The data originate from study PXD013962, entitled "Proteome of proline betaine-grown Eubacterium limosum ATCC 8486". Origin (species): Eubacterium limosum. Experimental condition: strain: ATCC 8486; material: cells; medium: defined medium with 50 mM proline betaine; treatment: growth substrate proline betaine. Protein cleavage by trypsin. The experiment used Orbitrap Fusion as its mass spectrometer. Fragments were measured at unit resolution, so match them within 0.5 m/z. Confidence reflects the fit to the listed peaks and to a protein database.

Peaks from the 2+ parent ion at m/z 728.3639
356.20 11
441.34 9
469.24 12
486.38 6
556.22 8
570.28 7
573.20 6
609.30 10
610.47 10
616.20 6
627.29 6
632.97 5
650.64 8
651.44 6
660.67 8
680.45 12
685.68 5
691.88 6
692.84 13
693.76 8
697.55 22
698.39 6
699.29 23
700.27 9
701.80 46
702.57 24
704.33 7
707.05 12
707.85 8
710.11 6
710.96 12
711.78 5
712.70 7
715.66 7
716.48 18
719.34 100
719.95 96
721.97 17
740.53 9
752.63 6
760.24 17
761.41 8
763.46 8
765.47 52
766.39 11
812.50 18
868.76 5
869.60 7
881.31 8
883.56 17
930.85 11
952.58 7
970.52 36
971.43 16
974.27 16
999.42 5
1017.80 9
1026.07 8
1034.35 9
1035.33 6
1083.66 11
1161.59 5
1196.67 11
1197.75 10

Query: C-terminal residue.
The residue is lysine (K).

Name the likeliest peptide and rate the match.
1. QMLLSAIEEYMK 0.99

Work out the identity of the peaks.
356.20 = b3-17, 441.34 = y3, 469.24 = b4-17, 486.38 = b4, 556.22 = b5-17, 570.28 = y4, 699.29 = y5, 700.27 = y5 iso1, 719.34 = parent-18^2, 740.53 = b7-17, 812.50 = y6, 869.60 = b8-17, 883.56 = y7, 952.58 = y8-18, 970.52 = y8, 971.43 = y8 iso1, 1083.66 = y9, 1161.59 = b10-17, 1196.67 = y10, 1197.75 = y10 iso1